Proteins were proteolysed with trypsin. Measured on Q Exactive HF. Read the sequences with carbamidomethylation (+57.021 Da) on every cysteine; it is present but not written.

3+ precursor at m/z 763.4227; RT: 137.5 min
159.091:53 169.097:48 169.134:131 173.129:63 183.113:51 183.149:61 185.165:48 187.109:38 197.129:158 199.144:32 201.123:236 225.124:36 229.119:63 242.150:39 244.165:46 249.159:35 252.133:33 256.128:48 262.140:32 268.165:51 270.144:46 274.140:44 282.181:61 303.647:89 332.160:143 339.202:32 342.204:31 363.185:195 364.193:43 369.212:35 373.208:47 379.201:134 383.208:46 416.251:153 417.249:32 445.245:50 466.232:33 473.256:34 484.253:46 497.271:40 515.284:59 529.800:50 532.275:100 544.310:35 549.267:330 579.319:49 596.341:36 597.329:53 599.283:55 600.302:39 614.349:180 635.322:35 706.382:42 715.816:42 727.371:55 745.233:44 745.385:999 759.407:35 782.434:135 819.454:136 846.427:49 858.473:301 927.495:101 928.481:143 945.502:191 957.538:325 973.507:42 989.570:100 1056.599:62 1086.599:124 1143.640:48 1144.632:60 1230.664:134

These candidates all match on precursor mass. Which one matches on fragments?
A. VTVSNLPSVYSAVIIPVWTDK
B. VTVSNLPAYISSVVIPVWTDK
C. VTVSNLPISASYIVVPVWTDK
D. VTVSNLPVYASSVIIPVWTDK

B fits best.

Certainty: 0.99
Labelled peaks: {"y2+ +DK": 262.140, "y3+ +T": 363.185, "y4+ +W": 549.267, "y6+ +PV": 745.385, "y7+ +I": 858.473, "y8+ +V": 957.538, "y9+ +V": 1056.599, "y10+ +S": 1143.640, "y11+ +S": 1230.664, "b2+ +VT": 201.123, "b6+": 614.349, "b8+ +PA": 782.434, "b9+ +Y": 945.502, "y6-H2O+": 727.371, "y6-H2O++": 364.193, "b2-H2O+": 183.113, "b3-H2O+": 282.181, "b4-H2O+": 369.212, "b6-H2O+": 596.341, "b6-NH3+": 597.329, "b9-H2O+": 927.495, "b9-NH3+": 928.481, "a2+": 173.129, "precursor++": 1144.632, "internal PA": 169.097, "internal PV-CO": 169.134, "internal VS": 187.109, "internal PV": 197.129, "internal VV": 199.144, "internal SSV-H2O": 256.128, "internal SSV": 274.140, "internal PAY": 332.160, "internal SSVV": 373.208, "internal PVW": 383.208, "internal LPAY": 445.245, "internal PVWT": 484.253, "internal PAYIS": 532.275, "internal PVWTD": 599.283, "W immonium": 159.091}
Further peaks fit a co-eluting peptide: LQANAHPIQLPIGAEDDFEGIIDLVTMK (4+), giving b2+ 242.150, y3+ 379.201, b6+ 635.322, y6+ 706.382, y9+ 989.570, b10+ 1086.599